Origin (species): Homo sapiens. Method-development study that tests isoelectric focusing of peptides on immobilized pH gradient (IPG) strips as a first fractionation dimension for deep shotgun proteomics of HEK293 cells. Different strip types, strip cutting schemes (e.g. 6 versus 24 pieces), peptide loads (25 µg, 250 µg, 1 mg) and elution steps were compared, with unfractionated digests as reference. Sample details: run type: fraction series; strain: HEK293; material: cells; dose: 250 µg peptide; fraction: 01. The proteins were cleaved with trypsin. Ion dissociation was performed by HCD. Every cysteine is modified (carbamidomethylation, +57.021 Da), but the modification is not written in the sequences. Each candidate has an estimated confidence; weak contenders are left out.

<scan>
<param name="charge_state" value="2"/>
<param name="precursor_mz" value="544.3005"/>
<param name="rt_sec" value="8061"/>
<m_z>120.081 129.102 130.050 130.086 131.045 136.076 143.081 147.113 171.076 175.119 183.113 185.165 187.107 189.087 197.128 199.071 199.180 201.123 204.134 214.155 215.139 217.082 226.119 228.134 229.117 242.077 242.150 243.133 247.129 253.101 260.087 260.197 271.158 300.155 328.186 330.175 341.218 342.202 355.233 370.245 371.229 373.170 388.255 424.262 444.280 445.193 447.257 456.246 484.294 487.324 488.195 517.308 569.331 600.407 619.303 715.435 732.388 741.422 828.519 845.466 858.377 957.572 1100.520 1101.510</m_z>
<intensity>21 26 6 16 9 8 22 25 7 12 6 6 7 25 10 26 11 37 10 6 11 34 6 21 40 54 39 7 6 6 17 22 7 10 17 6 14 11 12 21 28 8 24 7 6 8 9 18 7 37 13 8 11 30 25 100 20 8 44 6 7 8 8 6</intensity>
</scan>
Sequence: (carb)-SEIDLVQIK, firm
Mods: carbamylation on the N-terminus; Molecular formula: C47H82N12O17; Monoisotopic mass: 1086.5921 Da; Mass error: -5.2 ppm; Neutral mass: 1086.586 Da
Marked peaks: {"147.113": "y1", "260.197": "y2", "388.255": "y3", "487.324": "y4", "600.407": "y5", "715.435": "y6", "828.519": "y7", "131.045": "b1", "260.087": "b2", "373.170": "b3", "488.195": "b4", "129.102": "y1-H2O", "130.086": "y1-NH3", "370.245": "y3-H2O", "371.229": "y3-NH3", "242.077": "b2-H2O", "328.186": "int. DLV", "341.218": "int. LVQ", "342.202": "int. IDL", "456.246": "int. DLVQ"}